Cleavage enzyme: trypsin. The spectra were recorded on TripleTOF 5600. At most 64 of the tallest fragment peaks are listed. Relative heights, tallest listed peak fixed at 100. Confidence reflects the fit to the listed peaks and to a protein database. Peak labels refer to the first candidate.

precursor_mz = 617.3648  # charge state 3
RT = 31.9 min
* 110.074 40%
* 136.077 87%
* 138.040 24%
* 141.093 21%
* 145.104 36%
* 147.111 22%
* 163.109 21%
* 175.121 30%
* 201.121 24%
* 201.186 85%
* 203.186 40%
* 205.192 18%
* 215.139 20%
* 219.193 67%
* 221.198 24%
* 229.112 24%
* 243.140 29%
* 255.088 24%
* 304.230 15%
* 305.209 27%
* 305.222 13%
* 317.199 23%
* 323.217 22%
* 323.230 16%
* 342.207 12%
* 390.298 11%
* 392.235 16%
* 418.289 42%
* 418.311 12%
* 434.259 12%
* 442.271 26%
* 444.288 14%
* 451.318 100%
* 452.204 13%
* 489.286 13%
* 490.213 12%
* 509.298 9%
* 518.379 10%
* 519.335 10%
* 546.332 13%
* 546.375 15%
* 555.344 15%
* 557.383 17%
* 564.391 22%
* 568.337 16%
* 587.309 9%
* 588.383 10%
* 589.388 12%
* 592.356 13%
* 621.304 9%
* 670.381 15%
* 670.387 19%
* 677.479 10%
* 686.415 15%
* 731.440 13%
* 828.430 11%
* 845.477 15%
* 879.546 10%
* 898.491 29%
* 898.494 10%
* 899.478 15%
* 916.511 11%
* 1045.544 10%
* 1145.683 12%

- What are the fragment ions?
  y1 +K[iTRAQ8plex] (451.318); y2 +I (564.391); y3 +L (677.479); b1 +[iTRAQ8plex]-H (442.271); b3 +LN[Deamidated] (670.381); b4^2 +L (392.235); b5 +D (898.494); b6 +F (1045.544); b7^2 +Q (587.309); immonium H (110.074); cleaved tag (305.209)

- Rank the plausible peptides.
  [iTRAQ8plex]-HLN[Deamidated]LDFQLIK[iTRAQ8plex]
Certainty: very high